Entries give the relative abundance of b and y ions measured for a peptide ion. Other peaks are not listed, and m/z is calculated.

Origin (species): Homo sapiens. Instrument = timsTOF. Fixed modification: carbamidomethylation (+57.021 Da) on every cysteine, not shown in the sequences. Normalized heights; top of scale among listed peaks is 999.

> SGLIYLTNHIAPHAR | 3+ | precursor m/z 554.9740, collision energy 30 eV
258.1448	87	b3+
371.2289	209	b4+
383.2150	148	y3+
401.2275	227	y7++
458.2490	229	y8++
480.2677	507	y4+
500.2665	350	b9++
508.7729	294	y9++
534.2922	156	b5+
551.3049	529	y5+
556.8086	85	b10++
565.3149	707	y10++
640.8535	225	b12++
646.8466	999	y11++
647.3763	126	b6+
664.3889	205	y6+
703.3886	496	y12++
748.4240	95	b7+
759.9306	272	y13++
788.4413	205	y14++
801.4478	274	y7+
915.4908	67	y8+
999.5258	148	b9+
1016.5385	91	y9+
1129.6226	103	y10+

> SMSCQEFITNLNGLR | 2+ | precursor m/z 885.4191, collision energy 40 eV
288.2030	708	y2+
345.2245	645	y3+
459.2674	598	y4+
466.1425	401	b4+
572.3515	220	y5+
594.2010	543	b5+
686.3944	330	y6+
723.2437	330	b6+
787.4421	999	y7+
870.3121	291	b7+
900.5261	393	y8+
983.3961	378	b8+
1047.5946	496	y9+
1176.6372	488	y10+
1304.6957	385	y11+
1425.6138	307	b12+
1482.6351	307	b13+

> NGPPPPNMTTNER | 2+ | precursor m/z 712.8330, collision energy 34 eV
751.3403	273	y6+
865.3832	509	y7+
962.4360	650	y8+
1059.4888	999	y9+
1156.5415	358	y10+

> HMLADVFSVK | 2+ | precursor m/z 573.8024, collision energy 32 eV
269.1067	795	b2+
382.1907	451	b3+
480.2816	172	y4+
568.2548	537	b5+
579.3501	387	y5+
667.3232	435	b6+
694.3770	258	y6+
765.4141	306	y7+
814.3916	311	b7+
878.4982	591	y8+
901.4236	177	b8+
1000.4921	295	b9+
1009.5387	999	y9+